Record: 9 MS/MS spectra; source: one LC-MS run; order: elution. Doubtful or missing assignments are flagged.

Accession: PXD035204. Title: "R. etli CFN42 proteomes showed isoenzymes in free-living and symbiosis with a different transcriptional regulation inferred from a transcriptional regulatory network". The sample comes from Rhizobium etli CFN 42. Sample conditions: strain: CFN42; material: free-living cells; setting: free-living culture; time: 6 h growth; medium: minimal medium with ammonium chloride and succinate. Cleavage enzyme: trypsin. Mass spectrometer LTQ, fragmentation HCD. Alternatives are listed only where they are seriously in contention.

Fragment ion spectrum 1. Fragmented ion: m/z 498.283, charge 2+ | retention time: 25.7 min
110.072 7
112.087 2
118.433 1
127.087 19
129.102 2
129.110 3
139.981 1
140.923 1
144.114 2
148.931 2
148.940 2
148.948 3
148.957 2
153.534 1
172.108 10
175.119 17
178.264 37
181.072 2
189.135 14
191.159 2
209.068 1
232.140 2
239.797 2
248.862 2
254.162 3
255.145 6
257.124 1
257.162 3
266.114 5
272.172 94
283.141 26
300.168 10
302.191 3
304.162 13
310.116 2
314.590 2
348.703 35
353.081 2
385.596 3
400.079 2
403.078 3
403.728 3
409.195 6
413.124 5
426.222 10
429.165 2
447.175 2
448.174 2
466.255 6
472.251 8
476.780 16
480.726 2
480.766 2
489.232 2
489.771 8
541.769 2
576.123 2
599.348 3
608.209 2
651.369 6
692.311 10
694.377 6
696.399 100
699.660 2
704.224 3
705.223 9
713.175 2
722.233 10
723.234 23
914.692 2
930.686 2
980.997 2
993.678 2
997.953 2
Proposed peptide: no peptide assigned
Measured neutral mass: 994.551 Da

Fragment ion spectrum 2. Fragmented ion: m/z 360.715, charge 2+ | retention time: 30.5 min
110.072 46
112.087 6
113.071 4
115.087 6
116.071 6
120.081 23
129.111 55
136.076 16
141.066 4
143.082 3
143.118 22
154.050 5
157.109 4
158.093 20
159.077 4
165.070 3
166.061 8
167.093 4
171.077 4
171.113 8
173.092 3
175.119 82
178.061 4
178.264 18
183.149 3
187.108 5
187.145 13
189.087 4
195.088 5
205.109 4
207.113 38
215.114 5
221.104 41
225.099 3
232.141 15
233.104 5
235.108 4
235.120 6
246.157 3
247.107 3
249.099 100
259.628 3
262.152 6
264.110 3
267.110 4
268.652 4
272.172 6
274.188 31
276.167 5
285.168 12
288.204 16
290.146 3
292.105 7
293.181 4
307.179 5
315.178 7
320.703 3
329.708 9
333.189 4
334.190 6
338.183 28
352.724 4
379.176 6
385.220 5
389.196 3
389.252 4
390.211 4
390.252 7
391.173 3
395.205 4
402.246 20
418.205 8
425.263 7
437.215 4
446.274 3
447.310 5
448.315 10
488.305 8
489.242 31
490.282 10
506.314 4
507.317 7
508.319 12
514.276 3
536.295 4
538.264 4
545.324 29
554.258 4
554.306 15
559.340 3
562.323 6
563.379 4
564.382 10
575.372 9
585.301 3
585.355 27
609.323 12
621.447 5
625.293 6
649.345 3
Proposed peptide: unknown
Measured neutral mass: 719.415 Da

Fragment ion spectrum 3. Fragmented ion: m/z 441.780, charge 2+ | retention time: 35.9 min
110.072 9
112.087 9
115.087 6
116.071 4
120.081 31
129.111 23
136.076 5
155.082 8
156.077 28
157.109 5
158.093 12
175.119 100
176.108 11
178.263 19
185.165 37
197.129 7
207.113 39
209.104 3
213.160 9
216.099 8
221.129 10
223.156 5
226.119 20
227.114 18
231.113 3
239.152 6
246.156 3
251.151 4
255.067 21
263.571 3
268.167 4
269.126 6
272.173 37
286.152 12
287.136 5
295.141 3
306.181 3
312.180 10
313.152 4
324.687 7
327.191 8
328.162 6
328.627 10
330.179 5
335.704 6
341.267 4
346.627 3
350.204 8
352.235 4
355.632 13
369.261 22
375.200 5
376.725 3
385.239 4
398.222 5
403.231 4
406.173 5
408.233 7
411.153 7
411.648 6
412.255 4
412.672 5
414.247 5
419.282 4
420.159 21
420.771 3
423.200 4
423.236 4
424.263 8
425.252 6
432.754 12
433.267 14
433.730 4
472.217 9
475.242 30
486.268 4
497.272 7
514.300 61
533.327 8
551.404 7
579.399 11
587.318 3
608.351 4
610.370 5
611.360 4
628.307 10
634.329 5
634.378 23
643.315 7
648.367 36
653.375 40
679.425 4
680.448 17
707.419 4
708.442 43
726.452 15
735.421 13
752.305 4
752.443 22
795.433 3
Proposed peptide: LVRPIER
Match confidence: likely
Other contenders: none close
Measured neutral mass: 881.545 Da
Fragment assignments: 112.087 imm. R-NH3; 157.109 y1-H2O; 158.093 y1-NH3; 175.119 y1; 185.165 a2; 213.160 b2; 286.152 y2-H2O; 287.136 y2-NH3; 327.191 y5-NH3++; 335.704 y5++; 341.267 a3; 352.235 b3-NH3; 369.261 b3; 376.725 y6-NH3++; 385.239 y6++; 433.267 parent-NH3++; 497.272 y4-NH3; 514.300 y4; 551.404 a5; 579.399 b5; 653.375 y5-NH3; 680.448 a6; 708.442 b6; 752.443 y6-NH3

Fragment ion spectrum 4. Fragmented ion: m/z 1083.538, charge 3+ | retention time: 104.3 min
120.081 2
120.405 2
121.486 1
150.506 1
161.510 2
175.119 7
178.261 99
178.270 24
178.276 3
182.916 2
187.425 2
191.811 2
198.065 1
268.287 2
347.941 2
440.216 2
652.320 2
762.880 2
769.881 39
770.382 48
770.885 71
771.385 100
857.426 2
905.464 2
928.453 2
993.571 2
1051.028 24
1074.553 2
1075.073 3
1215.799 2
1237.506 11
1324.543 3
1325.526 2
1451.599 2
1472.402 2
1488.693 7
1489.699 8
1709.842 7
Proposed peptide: no peptide assigned
Measured neutral mass: 3247.592 Da

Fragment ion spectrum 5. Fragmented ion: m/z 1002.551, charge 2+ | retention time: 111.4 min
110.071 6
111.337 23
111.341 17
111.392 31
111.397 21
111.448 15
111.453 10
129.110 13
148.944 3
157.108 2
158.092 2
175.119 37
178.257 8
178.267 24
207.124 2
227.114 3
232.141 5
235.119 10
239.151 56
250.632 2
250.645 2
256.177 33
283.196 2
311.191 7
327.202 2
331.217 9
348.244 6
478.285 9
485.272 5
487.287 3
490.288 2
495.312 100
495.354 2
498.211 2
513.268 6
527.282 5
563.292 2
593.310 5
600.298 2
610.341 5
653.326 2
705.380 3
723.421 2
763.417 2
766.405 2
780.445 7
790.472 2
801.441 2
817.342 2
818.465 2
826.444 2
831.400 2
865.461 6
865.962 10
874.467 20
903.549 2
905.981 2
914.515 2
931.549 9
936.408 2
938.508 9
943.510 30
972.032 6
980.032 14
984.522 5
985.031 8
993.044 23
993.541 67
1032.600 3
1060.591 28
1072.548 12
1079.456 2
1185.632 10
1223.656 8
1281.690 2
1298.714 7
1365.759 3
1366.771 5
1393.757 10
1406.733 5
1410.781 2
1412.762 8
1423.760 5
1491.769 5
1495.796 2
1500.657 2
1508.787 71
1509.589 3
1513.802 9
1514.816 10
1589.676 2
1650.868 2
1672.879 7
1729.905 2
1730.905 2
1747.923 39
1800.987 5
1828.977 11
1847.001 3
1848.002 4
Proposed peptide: unknown
Measured neutral mass: 2003.087 Da

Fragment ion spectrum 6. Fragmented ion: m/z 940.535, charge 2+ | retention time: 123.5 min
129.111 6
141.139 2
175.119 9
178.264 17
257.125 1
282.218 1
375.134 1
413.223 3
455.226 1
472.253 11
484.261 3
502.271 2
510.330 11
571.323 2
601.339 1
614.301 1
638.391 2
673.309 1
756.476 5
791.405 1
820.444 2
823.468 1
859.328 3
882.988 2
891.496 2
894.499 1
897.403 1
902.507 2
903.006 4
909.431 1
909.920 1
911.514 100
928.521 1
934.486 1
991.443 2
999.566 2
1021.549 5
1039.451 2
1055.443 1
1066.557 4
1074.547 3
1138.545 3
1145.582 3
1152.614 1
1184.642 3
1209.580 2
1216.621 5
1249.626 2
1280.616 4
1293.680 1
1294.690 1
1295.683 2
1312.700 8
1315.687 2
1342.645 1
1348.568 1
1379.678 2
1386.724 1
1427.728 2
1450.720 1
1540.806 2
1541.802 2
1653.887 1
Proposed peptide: no peptide assigned
Measured neutral mass: 1879.055 Da

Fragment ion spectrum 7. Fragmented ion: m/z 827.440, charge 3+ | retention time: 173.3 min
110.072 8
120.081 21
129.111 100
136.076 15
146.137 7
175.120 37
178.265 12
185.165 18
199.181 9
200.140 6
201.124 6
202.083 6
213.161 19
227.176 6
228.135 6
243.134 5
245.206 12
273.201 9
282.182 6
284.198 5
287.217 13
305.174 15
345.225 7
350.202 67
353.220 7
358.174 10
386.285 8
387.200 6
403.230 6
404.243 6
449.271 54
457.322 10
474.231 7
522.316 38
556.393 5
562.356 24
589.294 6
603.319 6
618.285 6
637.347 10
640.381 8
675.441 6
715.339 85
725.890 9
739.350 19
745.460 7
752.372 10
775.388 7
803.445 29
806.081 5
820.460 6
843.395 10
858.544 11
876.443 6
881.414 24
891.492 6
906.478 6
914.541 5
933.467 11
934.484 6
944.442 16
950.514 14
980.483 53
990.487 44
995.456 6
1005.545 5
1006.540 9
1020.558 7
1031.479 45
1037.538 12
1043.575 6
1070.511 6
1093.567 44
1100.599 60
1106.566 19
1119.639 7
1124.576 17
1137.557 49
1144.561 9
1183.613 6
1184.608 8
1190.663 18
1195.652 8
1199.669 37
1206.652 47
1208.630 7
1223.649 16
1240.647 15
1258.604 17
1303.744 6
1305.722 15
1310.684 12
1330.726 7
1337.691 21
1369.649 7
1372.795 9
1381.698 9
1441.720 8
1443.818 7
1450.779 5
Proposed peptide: no confident match
Measured neutral mass: 2479.298 Da

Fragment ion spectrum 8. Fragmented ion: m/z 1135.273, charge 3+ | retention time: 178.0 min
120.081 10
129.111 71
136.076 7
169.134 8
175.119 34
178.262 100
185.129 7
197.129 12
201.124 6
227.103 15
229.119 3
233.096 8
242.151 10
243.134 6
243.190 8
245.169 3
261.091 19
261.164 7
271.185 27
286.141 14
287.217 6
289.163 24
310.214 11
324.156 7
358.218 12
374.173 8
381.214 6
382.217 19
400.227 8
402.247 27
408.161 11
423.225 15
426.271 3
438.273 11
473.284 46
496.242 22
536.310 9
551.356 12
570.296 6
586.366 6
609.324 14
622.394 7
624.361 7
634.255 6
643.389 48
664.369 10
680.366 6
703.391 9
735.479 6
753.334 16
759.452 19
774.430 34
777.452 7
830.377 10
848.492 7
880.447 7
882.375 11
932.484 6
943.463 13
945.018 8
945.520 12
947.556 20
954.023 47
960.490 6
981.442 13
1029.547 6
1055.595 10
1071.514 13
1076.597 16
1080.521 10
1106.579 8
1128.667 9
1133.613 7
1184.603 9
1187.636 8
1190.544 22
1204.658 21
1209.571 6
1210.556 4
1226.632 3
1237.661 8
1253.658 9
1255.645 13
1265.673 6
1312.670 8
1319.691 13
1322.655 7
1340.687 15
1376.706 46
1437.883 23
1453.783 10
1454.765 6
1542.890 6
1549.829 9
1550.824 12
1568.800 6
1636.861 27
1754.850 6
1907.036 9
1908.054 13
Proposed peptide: unidentified
Measured neutral mass: 3402.797 Da

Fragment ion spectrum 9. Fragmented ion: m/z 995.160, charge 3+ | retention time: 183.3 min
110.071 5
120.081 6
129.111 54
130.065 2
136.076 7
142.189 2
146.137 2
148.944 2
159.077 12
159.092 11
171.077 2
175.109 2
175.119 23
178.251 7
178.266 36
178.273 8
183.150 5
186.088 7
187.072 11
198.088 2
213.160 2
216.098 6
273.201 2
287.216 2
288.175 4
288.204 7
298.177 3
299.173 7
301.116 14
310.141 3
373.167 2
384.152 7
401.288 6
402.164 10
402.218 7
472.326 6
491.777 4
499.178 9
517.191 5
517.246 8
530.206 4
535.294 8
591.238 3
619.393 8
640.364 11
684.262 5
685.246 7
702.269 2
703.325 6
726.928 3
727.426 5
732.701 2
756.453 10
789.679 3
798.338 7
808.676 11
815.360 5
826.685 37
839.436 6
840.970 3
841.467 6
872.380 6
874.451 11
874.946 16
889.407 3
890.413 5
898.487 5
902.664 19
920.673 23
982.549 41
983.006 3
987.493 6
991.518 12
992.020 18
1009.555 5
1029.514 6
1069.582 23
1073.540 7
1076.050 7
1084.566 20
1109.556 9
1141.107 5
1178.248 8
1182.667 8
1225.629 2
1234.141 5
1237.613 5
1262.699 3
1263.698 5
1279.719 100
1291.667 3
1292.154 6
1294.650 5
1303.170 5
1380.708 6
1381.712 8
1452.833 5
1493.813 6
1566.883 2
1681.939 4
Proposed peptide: none found
Measured neutral mass: 2982.458 Da